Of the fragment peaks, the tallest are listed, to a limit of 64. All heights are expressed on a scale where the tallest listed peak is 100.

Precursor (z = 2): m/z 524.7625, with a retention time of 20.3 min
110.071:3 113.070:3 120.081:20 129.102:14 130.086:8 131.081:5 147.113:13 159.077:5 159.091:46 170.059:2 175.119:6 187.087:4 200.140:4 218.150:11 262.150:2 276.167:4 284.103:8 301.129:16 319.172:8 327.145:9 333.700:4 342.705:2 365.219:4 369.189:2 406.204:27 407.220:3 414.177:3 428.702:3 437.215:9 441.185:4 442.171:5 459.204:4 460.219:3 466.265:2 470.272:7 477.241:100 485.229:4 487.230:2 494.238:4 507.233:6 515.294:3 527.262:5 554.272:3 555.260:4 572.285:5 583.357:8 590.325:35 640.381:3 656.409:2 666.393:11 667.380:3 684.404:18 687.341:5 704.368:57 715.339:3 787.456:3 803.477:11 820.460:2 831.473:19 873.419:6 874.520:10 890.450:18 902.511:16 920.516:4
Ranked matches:
1) GTWNIASGSR (99%)
Theoretical neutral mass: 1047.5098 Da | Share of listed intensity explained: 59% | Bonds covered: 8 of 9 | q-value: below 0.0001 | Residues whose order the peaks leave open: G1-T2
Ion assignments: 477.241 is y(5)+; 704.368 is y(7)+; 159.091 is immonium W; 590.325 is y(6)+; 406.204 is y(4)+; 890.450 is y(8)+; 301.129 is internal-WN; 437.215 is y(8)-NH3++; 327.145 is b(3)-H2O+; 319.172 is y(3)+; 175.119 is y(1)+; 873.419 is y(8)-NH3+; 687.341 is y(7)-NH3+; 131.081 is a(2)+; 159.077 is b(2)+; 442.171 is b(4)-NH3+; 572.285 is b(5)+; 555.260 is b(5)-NH3+; 459.204 is b(4)+; 441.185 is b(4)-H2O+; 554.272 is b(5)-H2O+; 460.219 is y(5)-NH3+; 262.150 is y(2)+

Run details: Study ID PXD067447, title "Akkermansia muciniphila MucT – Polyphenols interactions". This one is from Akkermansia muciniphila ATCC BAA-835. Experimental condition: strain: MucT (ATCC BAA-835); material: cells; medium: basal medium; treatment: vehicle control; time: 21 h. Proteolytic enzyme: trypsin. The instrument in this experiment was Orbitrap Exploris 480; ions were fragmented by HCD.